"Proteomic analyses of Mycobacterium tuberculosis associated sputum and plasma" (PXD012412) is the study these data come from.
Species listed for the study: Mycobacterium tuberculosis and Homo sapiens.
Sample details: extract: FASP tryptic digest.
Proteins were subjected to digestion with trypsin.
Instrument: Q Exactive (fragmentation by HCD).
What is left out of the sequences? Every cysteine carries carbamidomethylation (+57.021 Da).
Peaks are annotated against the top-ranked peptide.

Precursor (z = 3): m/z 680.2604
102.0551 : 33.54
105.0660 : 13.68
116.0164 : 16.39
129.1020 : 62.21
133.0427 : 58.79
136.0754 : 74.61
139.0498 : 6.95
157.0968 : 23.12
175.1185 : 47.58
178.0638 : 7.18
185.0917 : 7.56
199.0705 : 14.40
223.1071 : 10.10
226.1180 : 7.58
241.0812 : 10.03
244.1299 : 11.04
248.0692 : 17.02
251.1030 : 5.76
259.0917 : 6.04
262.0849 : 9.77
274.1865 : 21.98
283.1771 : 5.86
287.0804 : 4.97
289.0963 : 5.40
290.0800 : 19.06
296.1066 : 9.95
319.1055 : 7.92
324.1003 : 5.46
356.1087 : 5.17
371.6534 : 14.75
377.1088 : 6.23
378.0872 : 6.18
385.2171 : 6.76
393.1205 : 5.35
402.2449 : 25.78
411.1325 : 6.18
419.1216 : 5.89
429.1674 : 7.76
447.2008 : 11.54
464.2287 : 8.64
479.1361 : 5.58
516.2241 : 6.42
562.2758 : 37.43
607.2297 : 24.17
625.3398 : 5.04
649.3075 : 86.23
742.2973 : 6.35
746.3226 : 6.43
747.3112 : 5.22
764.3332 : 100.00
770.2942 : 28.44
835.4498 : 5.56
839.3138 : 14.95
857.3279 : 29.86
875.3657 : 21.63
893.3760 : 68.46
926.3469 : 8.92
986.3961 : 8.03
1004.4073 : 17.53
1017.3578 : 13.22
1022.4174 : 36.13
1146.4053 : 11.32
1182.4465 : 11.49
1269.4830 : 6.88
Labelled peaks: [(175.1185, "y1 +R"), (274.1865, "y2 +V"), (402.2449, "y3 +Q"), (562.2758, "y4 +C"), (649.3075, "y5 +S"), (764.3332, "y6 +D"), (893.3760, "y7 +E"), (1022.4174, "y8 +E"), (1182.4465, "y9 +C"), (1269.4830, "y10 +S"), (447.2008, "b4"), (607.2297, "b5 +C"), (770.2942, "b6 +Y"), (857.3279, "b7 +S"), (429.1674, "b7^2"), (1017.3578, "b8 +C"), (1146.4053, "b9 +E"), (385.2171, "y3-NH3"), (746.3226, "y6-H2O"), (747.3112, "y6-NH3"), (875.3657, "y7-H2O"), (1004.4073, "y8-H2O"), (839.3138, "b7-H2O"), (742.2973, "a6"), (223.1071, "internal-YS-CO"), (241.0812, "internal-EE-H2O"), (248.0692, "internal-SC"), (251.1030, "internal-YS"), (259.0917, "internal-EE"), (262.0849, "internal-CE-CO"), (289.0963, "internal-CQ"), (290.0800, "internal-CE"), (296.1066, "internal-CY-CO"), (319.1055, "internal-TGC"), (324.1003, "internal-CY"), (377.1088, "internal-SCE"), (378.0872, "internal-GCC"), (393.1205, "internal-CYS-H2O"), (411.1325, "internal-CYS"), (419.1216, "internal-CEE"), (479.1361, "internal-TGCC"), (102.0551, "E immonium"), (133.0427, "C(cam) immonium"), (136.0754, "Y immonium")]
Putative peptide: KTGCCYSCEEDSCQVR - 99%
Modifications: only the fixed ones; Monoisotopic mass: 2037.7649 Da; Precursor error: -2.7 ppm; Matched intensity: 80%; Cleavages seen: 12 of 15; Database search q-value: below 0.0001; Order not shown by the fragments: K1-C4